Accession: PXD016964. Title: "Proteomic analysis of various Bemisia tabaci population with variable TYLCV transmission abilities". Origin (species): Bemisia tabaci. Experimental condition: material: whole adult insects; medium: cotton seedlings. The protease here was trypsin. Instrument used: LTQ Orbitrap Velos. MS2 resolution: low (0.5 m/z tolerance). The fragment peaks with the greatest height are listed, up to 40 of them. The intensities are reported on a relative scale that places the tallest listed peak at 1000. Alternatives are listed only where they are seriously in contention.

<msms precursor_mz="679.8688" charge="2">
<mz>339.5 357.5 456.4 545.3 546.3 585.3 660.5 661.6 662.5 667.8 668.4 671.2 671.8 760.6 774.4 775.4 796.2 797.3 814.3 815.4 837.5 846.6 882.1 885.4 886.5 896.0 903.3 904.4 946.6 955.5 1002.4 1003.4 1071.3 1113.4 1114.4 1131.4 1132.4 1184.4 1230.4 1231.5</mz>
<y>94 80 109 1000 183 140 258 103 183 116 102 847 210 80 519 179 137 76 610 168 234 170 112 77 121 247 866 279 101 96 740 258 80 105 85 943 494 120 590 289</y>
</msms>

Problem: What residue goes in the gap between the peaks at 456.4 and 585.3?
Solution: The peaks are 128.9 apart, matching glutamate (E) with residue mass 129.0.

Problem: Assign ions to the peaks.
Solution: y5+ at 545.3; y6+ at 660.5; y7+ at 774.4; y8+ at 903.3; y9+ at 1002.4; y10+ at 1131.4; y11+ at 1230.4; b4+ at 456.4; b5+ at 585.3; b7+ at 814.3; b10+ at 1071.3; b11+ at 1184.4; y8-H2O+ at 885.4; y10-H2O+ at 1113.4; b7-H2O+ at 796.2; prec-H2O++ at 671.2; y5+ isotope at 546.3; y6+ isotope at 661.6; y7+ isotope at 775.4; b7+ isotope at 815.4; y8+ isotope at 904.4; y9+ isotope at 1003.4; y10-H2O+ isotope at 1114.4; y10+ isotope at 1132.4; y11+ isotope at 1231.5

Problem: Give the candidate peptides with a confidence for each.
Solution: KVEVENDGTVIR (confidence 0.99)

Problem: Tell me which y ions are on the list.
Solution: y5, y6, y7, y8, y9, y10 and y11.

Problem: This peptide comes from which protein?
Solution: MICOS complex subunit MIC19 (BEMITA_LOCUS908, A0A9P0A065), residues 10 to 21.